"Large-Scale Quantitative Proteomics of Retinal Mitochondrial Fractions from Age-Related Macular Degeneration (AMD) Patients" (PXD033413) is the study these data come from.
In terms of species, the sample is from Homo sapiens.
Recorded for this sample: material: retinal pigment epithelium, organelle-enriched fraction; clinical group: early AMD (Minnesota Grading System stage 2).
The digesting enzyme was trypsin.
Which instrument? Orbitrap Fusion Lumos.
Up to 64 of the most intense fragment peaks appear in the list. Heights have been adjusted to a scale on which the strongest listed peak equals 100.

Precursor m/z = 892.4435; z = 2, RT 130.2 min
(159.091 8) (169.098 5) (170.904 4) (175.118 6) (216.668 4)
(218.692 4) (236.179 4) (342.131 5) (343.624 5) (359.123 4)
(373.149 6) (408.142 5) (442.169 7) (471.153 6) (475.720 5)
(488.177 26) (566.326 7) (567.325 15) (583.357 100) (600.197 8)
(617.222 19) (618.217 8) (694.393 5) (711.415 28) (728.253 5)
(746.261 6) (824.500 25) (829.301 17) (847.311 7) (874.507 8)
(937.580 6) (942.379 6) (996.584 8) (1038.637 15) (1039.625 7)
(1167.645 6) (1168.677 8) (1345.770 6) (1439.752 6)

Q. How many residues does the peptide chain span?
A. Peptide length = 15 residues.

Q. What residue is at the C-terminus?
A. R = arginine.

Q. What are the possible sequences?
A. (-17.03)-QFNDEETLLQPPLTR, 0.99

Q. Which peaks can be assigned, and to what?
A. 175.118 y1, 359.123 internal-NDE, 373.149 b3, 471.153 b4-NH3, 488.177 b4, 566.326 y5-NH3, 583.357 y5, 600.197 b5-NH3, 617.222 b5, 694.393 y6-NH3, 711.415 y6, 728.253 b6-H2O, 746.261 b6, 824.500 y7, 829.301 b7-H2O, 847.311 b7, 937.580 y8, 942.379 b8-H2O, 1038.637 y9